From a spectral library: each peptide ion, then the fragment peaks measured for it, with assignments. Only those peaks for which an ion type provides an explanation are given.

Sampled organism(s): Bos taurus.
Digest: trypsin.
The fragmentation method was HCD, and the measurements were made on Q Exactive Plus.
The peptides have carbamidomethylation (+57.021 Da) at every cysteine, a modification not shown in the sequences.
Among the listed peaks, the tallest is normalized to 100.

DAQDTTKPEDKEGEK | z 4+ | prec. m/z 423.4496
129.102	100	y1-H2O
130.086	18	y1-NH3
147.113	17	y1
159.077	85	a2
169.061	5	b2-H2O
187.071	23	b2
189.087	3	internal-DT-CO
199.108	5	internal-PE-CO
217.084	4	internal-DT
227.102	5	internal-PE
230.150	18	internal-TK
295.661	13	y5++
298.106	3	b3-NH3
333.176	7	y3
342.129	4	internal-PED
353.174	13	y6++
355.198	4	internal-KPE
387.532	3	y10+++
421.215	12	y11+++
444.208	11	y4-H2O
459.557	4	y12+++
459.894	4	y12+++ M+1
462.219	16	y4
466.223	32	y8++
470.221	5	internal-KPED
530.273	13	y9++
580.794	4	y10++
590.314	18	y5
679.808	4	b12++
688.832	6	y12++
705.339	17	y6
834.382	5	y7
931.436	23	y8
Probability: 0.99

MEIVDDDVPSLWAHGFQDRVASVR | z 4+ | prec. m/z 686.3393
159.091	2	imm(W)
167.082	2	internal-PS-H2O
169.097	2	internal-SV-H2O
175.119	4	y1
185.092	3	internal-PS
185.165	15	internal-IV-CO
187.107	5	internal-SV
197.129	2	internal-VP
201.124	2	internal-SL
213.160	6	internal-IV
215.103	6	internal-VD
215.138	5	internal-EI-CO
231.061	8	internal-DD
233.095	29	a2
243.134	4	internal-EI
261.090	75	b2
280.166	3	internal-PSL-H2O
298.176	2	internal-PSL
328.186	3	internal-IVD
330.130	5	internal-VDD
344.216	2	y6++
346.088	31	internal-DDD
374.174	20	b3
424.560	2	y11+++
445.157	19	internal-VDDD
547.959	2	y14+++
548.293	2	y14+++ M+1
567.805	6	y10++
576.969	2	y15+++
577.303	3	y15+++ M+1
609.320	40	y16+++
627.820	2	y11-NH3++
636.335	11	y11++
642.342	4	y17+++
671.853	13	y12++
692.351	2	internal-PSLWAH
757.368	4	y20+++
764.892	19	y13++
864.950	11	y15++
904.471	3	y16-H2O++
904.970	9	y16-NH3++
913.477	100	y16++
963.010	7	y17++
1020.527	5	y18++
1078.041	5	y19++
1135.549	9	y20++
1185.080	2	y21++
Probability: 0.99

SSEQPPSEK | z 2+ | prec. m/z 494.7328
129.102	28	y1-H2O
130.087	7	y1-NH3
147.076	20	a2
147.113	9	y1
157.061	15	b2-H2O
157.097	3	internal-PS-CO
167.081	4	internal-PS-H2O
175.071	15	b2
185.092	8	internal-PS
189.087	3	internal-SE-CO
199.071	4	internal-SE-H2O
217.082	7	internal-SE
240.098	15	internal-EQ-H2O
258.108	9	internal-EQ
286.104	19	b3-H2O
304.115	4	b3
334.171	4	y6-H2O++
363.186	4	y3
460.243	13	y4
539.279	9	y5-H2O
557.293	100	y5
667.338	10	y6-H2O
668.324	14	y6-NH3
685.349	4	y6
814.393	7	y7
Probability: 0.99

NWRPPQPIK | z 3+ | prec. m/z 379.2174
129.102	52	y1-H2O
130.086	67	y1-NH3
147.113	74	y1
159.092	19	imm(W)
179.128	9	y3++
260.197	18	y2
273.134	28	a2
317.657	9	b5-NH3++
323.171	14	internal-PPQ
340.211	20	y6++
357.250	79	y3
373.541	13	prec-NH3+++
381.689	12	b6-NH3++
409.748	11	y7-NH3++
418.261	100	y7++
430.214	11	b7-NH3++
440.201	14	b3-NH3
457.231	7	b3
468.283	10	y4-NH3
479.274	43	internal-RPPQ
511.301	21	y8++
582.361	7	y5
679.413	19	y6
762.375	7	b6-NH3
Probability: 0.99